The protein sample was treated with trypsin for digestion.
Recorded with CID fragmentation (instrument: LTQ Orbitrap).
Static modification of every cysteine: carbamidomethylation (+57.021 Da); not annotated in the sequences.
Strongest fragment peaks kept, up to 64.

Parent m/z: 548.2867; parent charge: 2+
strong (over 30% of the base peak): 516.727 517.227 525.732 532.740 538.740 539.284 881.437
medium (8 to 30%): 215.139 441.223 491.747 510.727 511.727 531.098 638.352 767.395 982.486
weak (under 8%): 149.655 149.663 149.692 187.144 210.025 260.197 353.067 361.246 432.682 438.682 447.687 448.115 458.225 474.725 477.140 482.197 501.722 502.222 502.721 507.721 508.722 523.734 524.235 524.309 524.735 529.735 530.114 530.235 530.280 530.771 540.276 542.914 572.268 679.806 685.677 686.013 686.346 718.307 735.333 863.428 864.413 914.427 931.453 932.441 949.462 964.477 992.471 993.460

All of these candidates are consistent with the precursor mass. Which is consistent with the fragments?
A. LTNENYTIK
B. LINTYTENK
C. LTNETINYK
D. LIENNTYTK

LTNENYTIK, choice A.

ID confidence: confident
Fragment matches: 881.437: y7, 539.284: precursor-H2O^2, 491.747: y8^2, 767.395: y6, 441.223: y7^2, 215.139: b2, 638.352: y5, 982.486: y8, 361.246: y3, 187.144: a2, 458.225: b4, 524.309: y4, 735.333: b6, 931.453: b8-H2O, 949.462: b8, 864.413: y7-NH3, 932.441: b8-NH3, 572.268: b5, 718.307: b6-NH3, 964.477: y8-H2O, 863.428: y7-H2O, 260.197: y2